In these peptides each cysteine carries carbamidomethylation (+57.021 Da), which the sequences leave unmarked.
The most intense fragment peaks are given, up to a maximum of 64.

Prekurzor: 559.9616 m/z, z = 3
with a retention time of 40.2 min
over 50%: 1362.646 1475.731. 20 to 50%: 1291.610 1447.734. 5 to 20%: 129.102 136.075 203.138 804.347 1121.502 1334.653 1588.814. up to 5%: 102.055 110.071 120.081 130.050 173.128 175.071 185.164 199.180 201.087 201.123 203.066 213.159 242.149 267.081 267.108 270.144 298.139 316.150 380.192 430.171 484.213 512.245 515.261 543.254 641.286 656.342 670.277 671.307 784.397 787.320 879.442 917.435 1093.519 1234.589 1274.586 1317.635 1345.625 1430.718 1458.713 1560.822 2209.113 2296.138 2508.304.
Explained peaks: 1362.65 = b13, 1475.73 = b14, 1447.73 = a14, 1291.61 = b12, 1334.65 = a13, 1121.50 = b10, 1588.81 = b15, 203.14 = y2, 1345.63 = b13-NH3, 1234.59 = b11, 110.07 = immonium H, 1560.82 = a15, 102.06 = immonium E, 484.21 = b4, 1274.59 = b12-NH3, 1458.71 = b14-NH3, 670.28 = b6, 242.15 = LGA internal
Peptide call: (-17.03)-QRTDGESRAHLGALLA
ID confidence: 99%
PTMs: cyclisation to pyroglutamate on the N-terminus; Formula: C70H116N24O24; Theoretical neutral mass: 1676.8594 Da; Error: +2.1 ppm; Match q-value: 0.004; Protein: Cholecystokinin (CCK, P06307); Protein positions: 48-63; Neutral mass: 1676.863 Da

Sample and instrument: The sample analysed here came from Homo sapiens. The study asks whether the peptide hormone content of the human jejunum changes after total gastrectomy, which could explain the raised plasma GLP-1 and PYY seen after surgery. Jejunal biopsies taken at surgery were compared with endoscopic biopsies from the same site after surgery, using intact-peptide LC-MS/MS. Biopsies were homogenised in 6 M guanidine HCl, proteins were precipitated with 80% acetonitrile, and peptides were cleaned by HLB micro-elution SPE, then reduced and alkylated. Nano/normal-flow LC-MS/MS ran on a Q Exactive Plus with data-dependent acquisition; peptides were identified in Peaks. Experimental condition: material: jejunum biopsy tissue; extract: peptides, guanidine HCl homogenate, acetonitrile precipitation, HLB solid phase extraction, reduced and alkylated. No digest: the peptides were measured without adding a protease.